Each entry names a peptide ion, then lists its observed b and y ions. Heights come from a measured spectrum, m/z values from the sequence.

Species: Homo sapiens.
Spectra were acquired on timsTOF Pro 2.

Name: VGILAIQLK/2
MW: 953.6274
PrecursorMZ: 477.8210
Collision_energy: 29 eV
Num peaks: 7
260.20 325 y2
388.26 627 y3
501.34 232 y4
572.38 999 y5
685.46 639 y6
798.54 441 y7
855.57 372 y8

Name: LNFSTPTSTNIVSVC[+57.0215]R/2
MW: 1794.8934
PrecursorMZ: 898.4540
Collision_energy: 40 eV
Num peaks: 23
228.13 89 b2
335.15 722 y2
375.20 669 b3
434.22 446 y3
462.23 232 b4
521.25 776 y4
563.28 580 b5
620.32 785 y5
660.34 384 b6
733.40 535 y6
761.38 384 b7
847.45 214 y7
948.49 89 y8
1035.53 196 y9
1063.51 508 b10
1136.57 312 y10
1176.59 134 b11
1233.63 999 y11
1275.66 473 b12
1334.67 214 y12
1421.71 410 y13
1461.76 437 b14
1568.77 223 y14

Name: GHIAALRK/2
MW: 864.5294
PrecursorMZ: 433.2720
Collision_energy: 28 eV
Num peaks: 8
195.09 210 b2
308.17 156 b3
379.21 152 b4
416.30 45 y3
450.25 41 b5
487.34 247 y4
558.37 999 y5
671.46 193 y6

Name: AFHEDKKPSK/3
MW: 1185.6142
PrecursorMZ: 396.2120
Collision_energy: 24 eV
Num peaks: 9
234.14 613 y2
331.20 863 y3
356.17 114 b3
459.29 556 y4
484.76 999 y8^2
485.21 988 b4
587.39 114 y5
600.24 613 b5
831.46 477 y7

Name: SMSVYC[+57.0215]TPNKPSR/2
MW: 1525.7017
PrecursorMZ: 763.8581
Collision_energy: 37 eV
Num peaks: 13
219.08 999 b2
306.11 283 b3
359.20 601 y3
487.30 106 y4
568.24 831 b5
601.34 654 y5
698.39 699 y6
728.27 88 b6
799.44 389 y7
959.47 283 y8
1122.54 380 y9
1221.60 88 y10
1308.64 256 y11

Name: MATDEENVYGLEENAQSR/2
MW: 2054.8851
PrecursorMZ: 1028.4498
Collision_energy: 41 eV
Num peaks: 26
262.15 207 y2
304.13 86 b3
390.21 456 y3
419.16 181 b4
461.25 732 y4
548.20 215 b5
575.29 594 y5
677.24 542 b6
704.33 301 y6
791.29 542 b7
833.37 620 y7
890.36 655 b8
946.46 233 y8
1003.48 758 y9
1053.42 198 b9
1110.44 396 b10
1166.54 999 y10
1223.52 86 b11
1265.61 301 y11
1352.57 103 b12
1379.66 431 y12
1481.61 86 b13
1508.70 95 y13
1595.65 86 b14
1637.74 181 y14
1666.69 224 b15